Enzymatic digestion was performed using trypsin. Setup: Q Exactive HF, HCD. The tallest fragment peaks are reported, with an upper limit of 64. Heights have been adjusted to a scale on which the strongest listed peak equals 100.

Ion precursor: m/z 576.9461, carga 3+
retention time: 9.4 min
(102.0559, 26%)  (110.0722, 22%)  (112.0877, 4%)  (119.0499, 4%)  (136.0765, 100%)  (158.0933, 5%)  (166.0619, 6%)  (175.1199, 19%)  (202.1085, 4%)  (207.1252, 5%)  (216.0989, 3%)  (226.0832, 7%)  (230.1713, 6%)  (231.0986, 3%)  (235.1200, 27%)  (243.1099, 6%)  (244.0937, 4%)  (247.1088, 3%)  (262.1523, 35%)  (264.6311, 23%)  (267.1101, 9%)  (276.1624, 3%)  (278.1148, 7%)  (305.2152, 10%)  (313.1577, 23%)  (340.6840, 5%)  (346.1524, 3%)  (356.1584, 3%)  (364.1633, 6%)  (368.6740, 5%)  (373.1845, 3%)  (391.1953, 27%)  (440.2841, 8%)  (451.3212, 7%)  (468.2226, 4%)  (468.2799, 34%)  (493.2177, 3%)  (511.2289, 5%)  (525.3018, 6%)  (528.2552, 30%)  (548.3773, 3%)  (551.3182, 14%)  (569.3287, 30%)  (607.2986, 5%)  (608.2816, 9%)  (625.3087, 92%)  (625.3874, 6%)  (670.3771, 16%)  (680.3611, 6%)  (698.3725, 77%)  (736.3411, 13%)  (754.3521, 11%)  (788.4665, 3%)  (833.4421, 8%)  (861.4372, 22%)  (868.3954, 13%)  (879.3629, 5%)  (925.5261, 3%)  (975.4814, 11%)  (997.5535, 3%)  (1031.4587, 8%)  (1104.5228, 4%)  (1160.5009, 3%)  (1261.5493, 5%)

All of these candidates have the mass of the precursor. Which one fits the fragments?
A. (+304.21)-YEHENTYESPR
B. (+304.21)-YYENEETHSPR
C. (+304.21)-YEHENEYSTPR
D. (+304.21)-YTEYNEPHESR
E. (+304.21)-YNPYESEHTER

The answer is (+304.21)-YTEYNEPHESR, option D. Matched b and y ions per candidate: 3 for A, 3 for B, 3 for C, 18 for D and 3 for E.

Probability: 99%
Ion assignments:
  102.0559 Imm-E
  110.0722 Imm-H
  112.0877 Imm-R-NH3
  136.0765 Imm-Y
  158.0933 y1-NH3
  175.1199 y1
  207.1252 internal PH-CO
  216.0989 internal NE-CO
  226.0832 internal NE-H2O
  231.0986 internal TE
  235.1200 internal PH
  244.0937 internal NE
  262.1523 y2
  264.6311 y4 2+
  267.1101 internal HE
  278.1148 internal YN
  305.2152 tag ion
  313.1577 y5 2+
  346.1524 internal EPH-H2O
  364.1633 internal EPH
  368.6740 y6-H2O 2+
  373.1845 y3-H2O
  391.1953 y3
  440.2841 a1
  468.2799 b1
  511.2289 y4-NH3
  528.2552 y4
  551.3182 b2-H2O
  569.3287 b2
  607.2986 y5-H2O
  608.2816 y5-NH3
  625.3087 y5
  670.3771 a3
  680.3611 b3-H2O
  698.3725 b3
  736.3411 y6-H2O
  754.3521 y6
  833.4421 a4
  861.4372 b4
  868.3954 y7
  975.4814 b5
  1031.4587 y8
  1104.5228 b6
  1160.5009 y9
  1261.5493 y10